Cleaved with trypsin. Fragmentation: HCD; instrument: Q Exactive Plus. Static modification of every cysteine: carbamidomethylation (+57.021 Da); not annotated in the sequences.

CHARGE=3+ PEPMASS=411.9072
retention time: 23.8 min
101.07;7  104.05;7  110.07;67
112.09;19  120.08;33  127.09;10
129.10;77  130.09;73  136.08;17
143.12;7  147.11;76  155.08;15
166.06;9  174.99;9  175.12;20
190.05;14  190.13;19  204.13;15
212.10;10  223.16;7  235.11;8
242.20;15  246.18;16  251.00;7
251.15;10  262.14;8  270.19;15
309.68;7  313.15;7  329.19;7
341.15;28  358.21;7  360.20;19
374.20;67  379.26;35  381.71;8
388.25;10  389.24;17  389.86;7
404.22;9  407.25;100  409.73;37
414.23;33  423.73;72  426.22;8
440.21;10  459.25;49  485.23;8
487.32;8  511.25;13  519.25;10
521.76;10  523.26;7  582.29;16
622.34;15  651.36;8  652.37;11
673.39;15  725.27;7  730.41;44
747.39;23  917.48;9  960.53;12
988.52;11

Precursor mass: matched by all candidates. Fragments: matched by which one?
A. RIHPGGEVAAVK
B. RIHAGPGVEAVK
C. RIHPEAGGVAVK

Choice A, RIHPGGEVAAVK.

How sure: 0.99
Assigned peaks:
m/z 110.07: H immonium
m/z 112.09: R-NH3 immonium
m/z 127.09: b2-NH3^2+
m/z 129.10: y1-H2O
m/z 130.09: y1-NH3
m/z 147.11: y1
m/z 155.08: internal PG
m/z 204.13: b3^2+
m/z 212.10: internal PGG
m/z 223.16: internal IH-CO
m/z 242.20: a2
m/z 246.18: y2
m/z 251.15: internal IH
m/z 270.19: b2
m/z 309.68: b6^2+
m/z 341.15: internal PGGE
m/z 374.20: b7^2+
m/z 379.26: a3
m/z 388.25: y4
m/z 389.24: b3-H2O
m/z 407.25: b3
m/z 414.23: y9^2+
m/z 423.73: b8^2+
m/z 440.21: internal PGGEV
m/z 459.25: b9^2+
m/z 487.32: y5
m/z 511.25: internal PGGEVA
m/z 673.39: y7
m/z 730.41: y8
m/z 747.39: b7
m/z 917.48: b9
m/z 988.52: b10